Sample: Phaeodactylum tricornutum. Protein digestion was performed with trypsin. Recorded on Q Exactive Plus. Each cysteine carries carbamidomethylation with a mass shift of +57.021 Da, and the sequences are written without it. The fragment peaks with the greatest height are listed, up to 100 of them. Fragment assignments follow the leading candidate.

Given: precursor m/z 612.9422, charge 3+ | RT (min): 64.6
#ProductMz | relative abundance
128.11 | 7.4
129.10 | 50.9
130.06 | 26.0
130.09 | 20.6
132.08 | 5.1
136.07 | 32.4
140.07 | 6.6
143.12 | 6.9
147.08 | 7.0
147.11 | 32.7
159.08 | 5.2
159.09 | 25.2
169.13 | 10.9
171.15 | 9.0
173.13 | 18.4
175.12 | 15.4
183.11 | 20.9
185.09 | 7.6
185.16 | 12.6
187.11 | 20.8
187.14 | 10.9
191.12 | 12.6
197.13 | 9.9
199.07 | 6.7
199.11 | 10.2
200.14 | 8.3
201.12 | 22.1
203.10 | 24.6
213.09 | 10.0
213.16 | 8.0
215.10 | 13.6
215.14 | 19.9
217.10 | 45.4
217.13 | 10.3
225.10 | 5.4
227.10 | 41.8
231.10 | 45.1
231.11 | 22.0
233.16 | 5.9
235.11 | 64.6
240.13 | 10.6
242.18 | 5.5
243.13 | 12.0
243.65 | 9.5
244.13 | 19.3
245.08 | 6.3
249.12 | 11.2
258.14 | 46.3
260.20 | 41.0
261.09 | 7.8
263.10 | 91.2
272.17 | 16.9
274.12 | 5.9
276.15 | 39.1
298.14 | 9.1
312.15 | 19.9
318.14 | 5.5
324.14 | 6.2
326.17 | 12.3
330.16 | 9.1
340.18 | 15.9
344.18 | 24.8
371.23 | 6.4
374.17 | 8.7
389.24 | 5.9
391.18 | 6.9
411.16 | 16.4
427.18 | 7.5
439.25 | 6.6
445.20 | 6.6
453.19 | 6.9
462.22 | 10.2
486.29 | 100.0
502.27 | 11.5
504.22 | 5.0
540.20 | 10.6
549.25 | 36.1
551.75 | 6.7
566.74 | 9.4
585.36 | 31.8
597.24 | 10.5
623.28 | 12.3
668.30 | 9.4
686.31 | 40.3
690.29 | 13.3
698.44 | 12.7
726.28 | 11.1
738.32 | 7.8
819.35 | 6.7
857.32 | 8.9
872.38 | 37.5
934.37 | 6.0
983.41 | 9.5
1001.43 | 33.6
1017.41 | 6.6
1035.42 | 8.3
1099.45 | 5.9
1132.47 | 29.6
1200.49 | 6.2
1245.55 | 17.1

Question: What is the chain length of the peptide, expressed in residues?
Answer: 15 residues long.

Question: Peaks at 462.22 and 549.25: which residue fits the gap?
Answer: The residue matching the gap of 87.03 is serine (S), residue mass 87.03.

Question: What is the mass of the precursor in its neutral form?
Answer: 1835.805 Da, calculated as (m/z − 1.00728) × 3.

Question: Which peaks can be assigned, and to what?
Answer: y1 (147.11), y2 (276.15), y3 (391.18), y4 (462.22), y5 (549.25), y6 (686.31), y7 (872.38), y8 (1001.43), y9 (1132.47), y9 2+ (566.74), y10 (1245.55), y10 2+ (623.28), y12 2+ (738.32), b2 (263.10), y1-H2O (129.10), y1-NH3 (130.09), y2-H2O (258.14), y6-H2O (668.30), y8-H2O (983.41), b4-H2O (445.20), a2 (235.11), TEL-H2O internal (326.17), VTE internal (330.16), TEL internal (344.18), ELM internal (374.17), HSAD internal (411.16), EWH internal (453.19), immonium W (159.09)

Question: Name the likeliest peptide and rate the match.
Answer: FDVTELMEWHSADEK (99%)